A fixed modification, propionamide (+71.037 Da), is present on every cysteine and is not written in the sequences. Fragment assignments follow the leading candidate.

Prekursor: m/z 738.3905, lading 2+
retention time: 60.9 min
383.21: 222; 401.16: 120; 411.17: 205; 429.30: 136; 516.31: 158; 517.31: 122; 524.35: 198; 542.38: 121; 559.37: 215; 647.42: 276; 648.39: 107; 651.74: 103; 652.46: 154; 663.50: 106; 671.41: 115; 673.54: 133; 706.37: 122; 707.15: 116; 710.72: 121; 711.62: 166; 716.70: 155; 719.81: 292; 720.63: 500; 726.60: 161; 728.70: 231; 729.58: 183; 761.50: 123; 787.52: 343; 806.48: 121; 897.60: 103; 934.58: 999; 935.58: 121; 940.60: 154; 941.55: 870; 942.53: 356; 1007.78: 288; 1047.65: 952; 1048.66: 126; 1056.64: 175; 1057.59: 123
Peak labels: 934.58 [y8], 1047.65 [y9], 787.52 [y7], 411.17 [b4-H2O], 524.35 [b5-H2O], 429.30 [b4], 673.54 [y6], 1048.66 [y9 isotope], 935.58 [y8 isotope], 542.38 [b5], 671.41 [b6-H2O]
Top hit: EEGIIFNTLTNPK, 0.90
Modified residues: none
Molecular formula: C66H106N16O22
Monoisotopic mass: 1474.7668 Da
Share of listed intensity explained: 37%
Backbone bonds with an ion: 4 of 12
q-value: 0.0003
Protein match: Glutamate synthase (aspB1, Q18C58)
Position in protein: 329-341
Species: Clostridioides difficile
Order not shown by the fragments: E1-I4, T8-K13

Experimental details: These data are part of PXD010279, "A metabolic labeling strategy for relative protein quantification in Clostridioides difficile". Sample species: Clostridioides difficile 630. Sample details: strain: 630Δerm; material: cells; extract: cytosolic protein fraction; medium: brain heart infusion (BHI) complex medium; time: late exponential phase; internal standard: 15N-labelled cells grown on 15N-CDCM. Peptides were produced with trypsin as the protease. MS2 spectra: CID, acquired on LTQ Orbitrap Velos. The fragment scans are low resolution (about ±0.5 m/z).